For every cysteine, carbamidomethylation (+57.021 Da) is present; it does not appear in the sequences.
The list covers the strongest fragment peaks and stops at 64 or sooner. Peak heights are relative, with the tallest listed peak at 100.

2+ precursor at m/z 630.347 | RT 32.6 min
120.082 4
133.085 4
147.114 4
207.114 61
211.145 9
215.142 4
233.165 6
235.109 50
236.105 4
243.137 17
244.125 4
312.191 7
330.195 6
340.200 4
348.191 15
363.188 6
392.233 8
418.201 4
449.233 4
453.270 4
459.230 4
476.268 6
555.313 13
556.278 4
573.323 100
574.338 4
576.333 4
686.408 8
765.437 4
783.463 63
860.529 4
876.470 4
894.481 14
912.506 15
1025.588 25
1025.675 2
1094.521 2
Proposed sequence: SFLEPIPLTDK [99%]
Modifications: none
Molecular formula: C59H94N12O18
Theoretical neutral mass: 1258.6809 Da
Matched intensity: 89%
Bonds covered: 8 of 10
Precursor neutral mass: 1258.679 Da
Peak annotations: {"147.11": "y1", "363.19": "y3", "476.27": "y4", "573.32": "y5", "686.41": "y6", "783.46": "y7", "392.23": "y7^2", "912.51": "y8", "1025.59": "y9", "235.11": "b2", "348.19": "b3", "244.13": "y2-H2O", "555.31": "y5-H2O", "765.44": "y7-H2O", "894.48": "y8-H2O", "459.23": "b4-H2O", "556.28": "b5-H2O", "207.11": "a2", "211.15": "int(PI)", "243.14": "int(LE)", "312.19": "int(PLT)", "453.27": "int(LEPI)", "120.08": "imm(F)"}

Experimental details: The origin of the sample is Cicer arietinum. Cleavage enzyme: trypsin. The mass spectrometer was TripleTOF 6600.